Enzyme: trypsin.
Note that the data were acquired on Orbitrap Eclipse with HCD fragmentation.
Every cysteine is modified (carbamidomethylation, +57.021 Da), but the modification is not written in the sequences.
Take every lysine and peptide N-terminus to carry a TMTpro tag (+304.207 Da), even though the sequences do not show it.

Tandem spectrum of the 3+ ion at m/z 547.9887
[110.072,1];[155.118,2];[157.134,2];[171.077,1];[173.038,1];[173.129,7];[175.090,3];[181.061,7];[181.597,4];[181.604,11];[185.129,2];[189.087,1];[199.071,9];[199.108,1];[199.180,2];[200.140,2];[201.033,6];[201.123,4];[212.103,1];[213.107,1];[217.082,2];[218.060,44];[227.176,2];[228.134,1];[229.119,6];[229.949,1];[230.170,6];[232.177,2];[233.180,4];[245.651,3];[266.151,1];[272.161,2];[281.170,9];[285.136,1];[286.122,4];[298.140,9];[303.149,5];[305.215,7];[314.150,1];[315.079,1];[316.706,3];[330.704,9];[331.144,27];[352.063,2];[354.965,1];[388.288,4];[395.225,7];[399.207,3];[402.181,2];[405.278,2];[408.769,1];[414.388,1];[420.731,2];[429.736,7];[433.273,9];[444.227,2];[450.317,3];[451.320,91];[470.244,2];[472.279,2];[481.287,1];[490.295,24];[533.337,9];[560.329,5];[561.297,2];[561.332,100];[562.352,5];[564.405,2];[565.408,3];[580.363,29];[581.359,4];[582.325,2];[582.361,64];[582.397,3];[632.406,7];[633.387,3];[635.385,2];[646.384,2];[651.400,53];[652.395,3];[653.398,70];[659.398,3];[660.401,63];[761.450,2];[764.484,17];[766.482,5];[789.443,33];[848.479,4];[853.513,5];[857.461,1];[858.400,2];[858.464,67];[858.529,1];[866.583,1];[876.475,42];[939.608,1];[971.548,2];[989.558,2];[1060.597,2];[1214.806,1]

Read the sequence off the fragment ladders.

Precursor m/z 547.9887 at 3+ works out to 1640.944 Da neutral mass.

y series, C-terminal residue first, counted from water plus a proton (19.018):
y1 451.320: +432.302 = K(+304.21)
y2 582.361: +131.041 = M
y3 653.398: +71.037 = A
y4 766.482: +113.084 = L/I
y5 853.513: +87.031 = S
Last y -> MH+ (whole peptide): 788.44 = a gap of unknown composition

From a start of one proton (1.007), the b ions read from the N-terminal end:
b1 433.273: +432.266 = Q with the terminal +304.21
b2 490.295: +57.022 = G
b3 561.332: +71.037 = A
b4 660.401: +99.069 = V
b5 789.443: +129.042 = E
b6 876.475: +87.032 = S
b7 989.558: +113.083 = L/I
b8 1060.597: +71.039 = A
Difference between MH+ less water and the last b ion: 563.34 = possibly K(+304.21) + M (order not shown)

With a calculated mass of 1640.942 Da, QGAVESIAMK is the matched peptide. The masses do not tell L from I, so that choice is not read from the ladders.

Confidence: 0.99
Fragment ions: y1 451.320 | y2 582.361 | y3 653.398 | y4 766.482 | y5 853.513 | b1 433.273 | b2 490.295 | b3 561.332 | b4 660.401 | b5 789.443 | b6 876.475 | b7 989.558 | b8 1060.597 | y3-H2O 635.385 | b2-H2O 472.279 | b6-H2O 858.464 | b7-H2O 971.548 | a1 405.278 | a3 533.337 | a4 632.406 | a5 761.450 | a6 848.479 | int(IA-CO) 157.134 | int(SI-CO) 173.129 | int(IA) 185.129 | int(ES-CO) 189.087 | int(ES-H2O) 199.071 | int(SI) 201.123 | int(ES) 217.082 | int(GAV) 228.134 | int(VE) 229.119 | int(SIA) 272.161 | cleaved tag 305.215